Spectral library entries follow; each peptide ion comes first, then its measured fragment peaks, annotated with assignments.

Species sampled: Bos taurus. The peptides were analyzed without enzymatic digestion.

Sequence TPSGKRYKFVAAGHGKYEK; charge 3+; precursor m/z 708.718
761.3933:1 "y6+"
818.4126:2 "y7+"
889.4498:2 "y8+"
918.5138:1 "b8+"
960.4860:4 "y9+"
1059.5551:1 "y10+"
1065.5804:1 "b9+"
1136.6444:1
1164.6454:4 "b10+"
1235.6904:3 "b11+"
1306.7219:3 "b12+"
1363.7483:2 "b13+"
1500.8024:1 "b14+"
1685.9131:2 "b16+"
1830.9669:1 "b17-H2O+"
1848.9805:2 "b17+"
1908.0122:1 "y17-H2O+"
1926.0256:5 "y17+"
1978.0210:8 "b18+"
1996.0337:5
2005.0669:1 "y18-H2O+"
2023.0823:8 "y18+"
2062.0894:1
2080.1016:9
2088.1042:1
2106.1167:17
2124.1270:100 "parent+"
2124.3269:3
Probability: 99%

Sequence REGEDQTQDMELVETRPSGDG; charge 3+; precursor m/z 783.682
244.0918:4 "DQ internal"
261.0896:3 "ME internal"
376.1157:4 "DME internal"
432.1709:20 "y5+"
472.2130:3 "b4+"
587.2402:7 "b5+"
588.2743:13 "y6+"
689.3193:33 "y7+"
715.2986:13 "b6+"
717.3036:3
743.3297:3
798.3350:7 "b7-H2O+"
800.3506:6 "y8-H2O+"
816.3456:15 "b7+"
818.3616:80 "y8+"
899.4173:4 "y9-H2O+"
917.4295:75 "y9+"
926.3909:4 "b8-H2O+"
944.4036:17 "b8+"
1024.3947:4
1030.5128:38 "y10+"
1041.4191:11 "b9-H2O+"
1042.4026:3 "b9-NH3+"
1059.4299:69 "b9+"
1114.4728:4
1141.5428:3 "y11-H2O+"
1159.5544:25 "y11+"
1190.4691:26 "b10+"
1284.4775:4
1291.5149:4 "a11+"
1301.4993:11 "b11-H2O+"
1319.5121:99 "b11+"
1404.6006:3 "a12+"
1405.6198:12 "y13+"
1414.5779:6 "b12-H2O+"
1432.5973:38 "b12+"
1531.6652:4 "b13+"
1900.8386:4 "b16-NH3+"
1917.8522:100 "b16+"
2101.9424:5 "b18+"
Probability: 99%